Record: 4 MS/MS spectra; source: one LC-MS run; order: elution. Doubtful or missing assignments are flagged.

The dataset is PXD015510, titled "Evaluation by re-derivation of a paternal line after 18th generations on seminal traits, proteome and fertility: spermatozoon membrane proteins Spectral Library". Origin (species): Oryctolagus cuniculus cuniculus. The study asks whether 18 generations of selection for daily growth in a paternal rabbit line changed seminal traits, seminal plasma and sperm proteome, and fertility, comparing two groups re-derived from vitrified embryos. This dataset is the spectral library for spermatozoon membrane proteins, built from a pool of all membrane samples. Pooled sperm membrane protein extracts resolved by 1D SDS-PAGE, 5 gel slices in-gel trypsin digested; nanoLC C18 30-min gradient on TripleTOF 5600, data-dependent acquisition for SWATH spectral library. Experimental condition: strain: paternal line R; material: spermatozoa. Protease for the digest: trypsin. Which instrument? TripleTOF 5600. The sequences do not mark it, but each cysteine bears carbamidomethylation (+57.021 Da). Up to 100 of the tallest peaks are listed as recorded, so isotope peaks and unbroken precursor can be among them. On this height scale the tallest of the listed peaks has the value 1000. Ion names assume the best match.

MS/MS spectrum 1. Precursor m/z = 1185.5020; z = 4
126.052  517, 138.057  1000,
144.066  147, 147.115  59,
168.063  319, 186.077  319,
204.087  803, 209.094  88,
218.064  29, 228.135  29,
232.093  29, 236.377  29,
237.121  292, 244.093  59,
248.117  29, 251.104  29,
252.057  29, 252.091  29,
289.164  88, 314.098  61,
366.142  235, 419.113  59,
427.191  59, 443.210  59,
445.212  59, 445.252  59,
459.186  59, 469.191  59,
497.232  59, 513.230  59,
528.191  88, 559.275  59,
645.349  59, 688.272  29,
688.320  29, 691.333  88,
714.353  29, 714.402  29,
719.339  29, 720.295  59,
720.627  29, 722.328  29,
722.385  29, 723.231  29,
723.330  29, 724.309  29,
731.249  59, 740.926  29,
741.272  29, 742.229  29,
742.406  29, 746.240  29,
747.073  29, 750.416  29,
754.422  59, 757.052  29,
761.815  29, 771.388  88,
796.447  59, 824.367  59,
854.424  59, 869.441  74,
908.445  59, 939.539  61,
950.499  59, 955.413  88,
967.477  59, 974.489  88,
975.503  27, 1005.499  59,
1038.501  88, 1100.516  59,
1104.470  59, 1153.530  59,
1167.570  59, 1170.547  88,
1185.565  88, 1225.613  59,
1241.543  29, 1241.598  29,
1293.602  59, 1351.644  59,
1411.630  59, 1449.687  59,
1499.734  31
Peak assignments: none made
Best candidate: no reliable match

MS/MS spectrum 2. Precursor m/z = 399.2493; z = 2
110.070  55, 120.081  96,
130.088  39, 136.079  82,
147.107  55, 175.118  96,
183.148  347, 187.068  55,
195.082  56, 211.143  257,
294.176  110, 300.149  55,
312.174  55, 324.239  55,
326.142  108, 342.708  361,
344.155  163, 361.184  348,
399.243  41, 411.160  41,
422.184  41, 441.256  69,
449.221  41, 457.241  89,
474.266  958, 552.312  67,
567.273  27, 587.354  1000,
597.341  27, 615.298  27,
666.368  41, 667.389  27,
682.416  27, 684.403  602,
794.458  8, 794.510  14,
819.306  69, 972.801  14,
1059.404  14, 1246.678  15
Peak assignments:
- 175.118: y1
- 361.184: y3
- 474.266: y4
- 587.354: y5
- 294.176: y5++
- 684.403: y6
- 342.708: y6++
- 211.143: b2
- 344.155: y3-NH3
- 457.241: y4-NH3
- 667.389: y6-NH3
- 183.148: a2
Best candidate: LPLLGER [95%]

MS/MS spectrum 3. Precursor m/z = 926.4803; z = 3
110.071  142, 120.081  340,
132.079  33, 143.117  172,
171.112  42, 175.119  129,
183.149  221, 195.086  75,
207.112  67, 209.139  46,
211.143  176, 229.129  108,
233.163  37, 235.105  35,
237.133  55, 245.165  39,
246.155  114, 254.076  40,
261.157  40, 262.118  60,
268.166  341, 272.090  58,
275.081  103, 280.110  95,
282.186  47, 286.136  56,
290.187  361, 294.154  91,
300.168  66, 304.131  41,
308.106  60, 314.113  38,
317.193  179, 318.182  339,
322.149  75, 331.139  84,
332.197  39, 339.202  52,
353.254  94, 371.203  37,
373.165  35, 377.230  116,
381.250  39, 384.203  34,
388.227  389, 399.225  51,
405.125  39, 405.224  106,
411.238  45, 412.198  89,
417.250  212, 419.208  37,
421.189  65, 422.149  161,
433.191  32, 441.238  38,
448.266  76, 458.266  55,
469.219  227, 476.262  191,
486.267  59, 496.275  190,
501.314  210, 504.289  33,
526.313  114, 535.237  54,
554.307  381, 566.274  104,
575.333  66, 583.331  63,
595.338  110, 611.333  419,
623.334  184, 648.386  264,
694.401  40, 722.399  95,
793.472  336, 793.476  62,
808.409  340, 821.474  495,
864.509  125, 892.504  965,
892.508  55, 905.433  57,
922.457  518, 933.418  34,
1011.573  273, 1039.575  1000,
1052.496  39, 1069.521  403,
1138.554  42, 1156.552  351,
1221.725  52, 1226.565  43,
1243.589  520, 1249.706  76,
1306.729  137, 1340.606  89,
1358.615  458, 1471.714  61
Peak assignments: none made
Best candidate: no confident match

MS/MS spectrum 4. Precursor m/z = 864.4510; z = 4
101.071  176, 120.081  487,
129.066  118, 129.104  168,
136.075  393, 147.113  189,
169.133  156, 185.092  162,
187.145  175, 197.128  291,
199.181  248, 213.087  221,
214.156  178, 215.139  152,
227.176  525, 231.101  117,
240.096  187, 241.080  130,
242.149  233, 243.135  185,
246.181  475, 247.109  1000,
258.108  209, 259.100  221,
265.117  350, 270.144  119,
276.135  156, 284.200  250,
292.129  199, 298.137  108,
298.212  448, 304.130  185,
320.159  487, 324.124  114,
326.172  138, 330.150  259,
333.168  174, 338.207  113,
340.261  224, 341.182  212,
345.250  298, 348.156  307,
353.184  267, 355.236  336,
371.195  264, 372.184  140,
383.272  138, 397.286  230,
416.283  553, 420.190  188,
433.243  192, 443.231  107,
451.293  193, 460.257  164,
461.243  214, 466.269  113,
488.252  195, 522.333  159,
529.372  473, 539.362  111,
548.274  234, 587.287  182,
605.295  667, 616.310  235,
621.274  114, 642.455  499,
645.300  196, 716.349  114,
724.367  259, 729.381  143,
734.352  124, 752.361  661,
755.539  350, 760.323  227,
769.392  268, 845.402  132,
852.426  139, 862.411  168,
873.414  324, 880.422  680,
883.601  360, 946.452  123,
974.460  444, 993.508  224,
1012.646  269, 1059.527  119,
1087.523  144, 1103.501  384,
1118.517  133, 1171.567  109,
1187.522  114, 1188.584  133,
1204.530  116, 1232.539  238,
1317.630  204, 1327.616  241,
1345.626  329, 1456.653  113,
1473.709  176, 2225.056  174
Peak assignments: none made
Best candidate: unassigned